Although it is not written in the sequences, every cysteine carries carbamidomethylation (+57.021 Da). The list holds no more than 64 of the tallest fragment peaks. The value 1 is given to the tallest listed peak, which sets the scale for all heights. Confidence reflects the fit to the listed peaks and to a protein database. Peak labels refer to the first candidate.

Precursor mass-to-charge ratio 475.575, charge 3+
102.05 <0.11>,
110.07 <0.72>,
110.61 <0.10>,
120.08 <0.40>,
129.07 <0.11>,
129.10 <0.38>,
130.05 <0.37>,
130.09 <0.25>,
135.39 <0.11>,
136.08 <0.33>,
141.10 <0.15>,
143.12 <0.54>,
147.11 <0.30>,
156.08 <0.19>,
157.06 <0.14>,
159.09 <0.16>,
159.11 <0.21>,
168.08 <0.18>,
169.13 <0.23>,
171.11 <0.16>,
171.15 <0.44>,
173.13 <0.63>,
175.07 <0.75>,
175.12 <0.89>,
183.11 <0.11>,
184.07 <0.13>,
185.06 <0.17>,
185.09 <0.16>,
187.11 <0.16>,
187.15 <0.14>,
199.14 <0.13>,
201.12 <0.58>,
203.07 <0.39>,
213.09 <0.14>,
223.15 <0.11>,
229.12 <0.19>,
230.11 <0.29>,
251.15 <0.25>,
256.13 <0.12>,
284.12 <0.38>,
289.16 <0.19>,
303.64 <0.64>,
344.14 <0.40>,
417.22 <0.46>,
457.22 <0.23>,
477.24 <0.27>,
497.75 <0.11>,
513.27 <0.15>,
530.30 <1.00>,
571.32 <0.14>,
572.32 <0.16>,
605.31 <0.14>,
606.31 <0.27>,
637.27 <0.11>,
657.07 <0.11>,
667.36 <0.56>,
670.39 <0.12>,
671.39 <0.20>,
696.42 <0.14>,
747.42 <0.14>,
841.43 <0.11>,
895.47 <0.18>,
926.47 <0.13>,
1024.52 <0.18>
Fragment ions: {"175.12": "y1 +R", "289.16": "y2 +N", "417.22": "y3 +Q", "530.30": "y4 +L", "667.36": "y5 +H", "895.47": "y7 +DL", "1024.52": "y8 +E", "203.07": "b2 +DS", "513.27": "y4-NH3", "185.06": "b2-H2O", "284.12": "b3-H2O", "175.07": "a2", "344.14": "VED internal", "102.05": "immonium E", "110.07": "immonium H"}
First choice: DSVVEDLHLQNR (99%)
Molecular formula: C59H97N19O22 | Cleavages seen: 8 of 11 | From protein: Centrosomal protein of 290 kDa (CEP290, O15078) | Protein positions: 2012-2023 | Taxon: Homo sapiens | Precursor neutral mass: 1423.703 Da | Residues whose order the peaks leave open: D1-S2, D6-L7

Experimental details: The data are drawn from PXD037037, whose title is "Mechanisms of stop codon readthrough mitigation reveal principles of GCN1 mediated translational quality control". Species in the dataset: Caenorhabditis elegans and Homo sapiens. The enzyme used for digestion was trypsin. Instrument: Q Exactive HF, HCD.